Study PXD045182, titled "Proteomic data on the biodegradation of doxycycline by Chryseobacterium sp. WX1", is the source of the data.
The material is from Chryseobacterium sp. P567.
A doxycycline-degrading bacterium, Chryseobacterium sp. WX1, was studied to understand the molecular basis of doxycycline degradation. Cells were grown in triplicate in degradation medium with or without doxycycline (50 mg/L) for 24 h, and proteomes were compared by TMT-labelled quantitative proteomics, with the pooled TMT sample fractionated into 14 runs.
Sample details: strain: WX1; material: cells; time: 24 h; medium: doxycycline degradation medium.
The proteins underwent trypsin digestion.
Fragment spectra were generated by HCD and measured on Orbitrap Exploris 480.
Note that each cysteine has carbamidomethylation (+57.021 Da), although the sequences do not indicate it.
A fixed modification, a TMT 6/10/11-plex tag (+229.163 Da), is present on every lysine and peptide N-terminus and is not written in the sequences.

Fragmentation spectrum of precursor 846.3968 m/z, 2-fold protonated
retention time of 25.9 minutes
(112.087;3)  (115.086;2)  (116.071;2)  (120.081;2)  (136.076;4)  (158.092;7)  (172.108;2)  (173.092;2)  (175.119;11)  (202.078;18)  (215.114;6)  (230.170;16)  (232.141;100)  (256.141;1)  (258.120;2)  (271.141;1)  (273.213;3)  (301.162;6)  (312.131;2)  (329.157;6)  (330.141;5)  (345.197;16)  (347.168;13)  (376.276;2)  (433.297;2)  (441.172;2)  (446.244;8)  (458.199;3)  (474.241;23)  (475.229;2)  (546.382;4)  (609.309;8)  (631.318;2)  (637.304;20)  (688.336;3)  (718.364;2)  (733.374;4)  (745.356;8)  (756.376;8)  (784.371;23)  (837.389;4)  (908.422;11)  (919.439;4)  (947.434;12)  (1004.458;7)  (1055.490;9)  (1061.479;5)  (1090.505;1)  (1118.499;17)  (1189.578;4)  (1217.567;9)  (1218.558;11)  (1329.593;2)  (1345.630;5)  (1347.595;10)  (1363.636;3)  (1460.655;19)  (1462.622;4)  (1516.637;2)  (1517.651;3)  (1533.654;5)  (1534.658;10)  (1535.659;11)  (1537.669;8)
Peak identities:
immonium R-NH3: 112.087
immonium F: 120.081
immonium Y: 136.076
y1-NH3: 158.092
y1: 175.119
y2-NH3: 215.114
intact tag: 230.170
y2: 232.141
internal-GGGV: 271.141
y3-H2O: 329.157
y3-NH3: 330.141
b1: 345.197
y3: 347.168
a2: 446.244
y4-NH3: 458.199
b2: 474.241
y4: 475.229
a3: 609.309
y6: 631.318
b3: 637.304
y7: 688.336
y8: 745.356
a4: 756.376
b4: 784.371
precursor-H2O++: 837.389
y9: 908.422
a5: 919.439
b5: 947.434
b6: 1004.458
y10: 1055.490
b7: 1061.479
a8: 1090.505
b8: 1118.499
a9: 1189.578
b9: 1217.567
y11: 1218.558
y12-H2O: 1329.593
b10: 1345.630
y12: 1347.595
b11: 1460.655
Interpretation: DEYFYGGGVQN[Deamidated]GR
Chance of being right: 0.99
Modified residues: deamidation on N11; Monoisotopic mass: 1690.7790 Da; Mass error: +0.0 ppm; Matched intensity: 81%; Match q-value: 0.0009; Observed mass: 1690.779 Da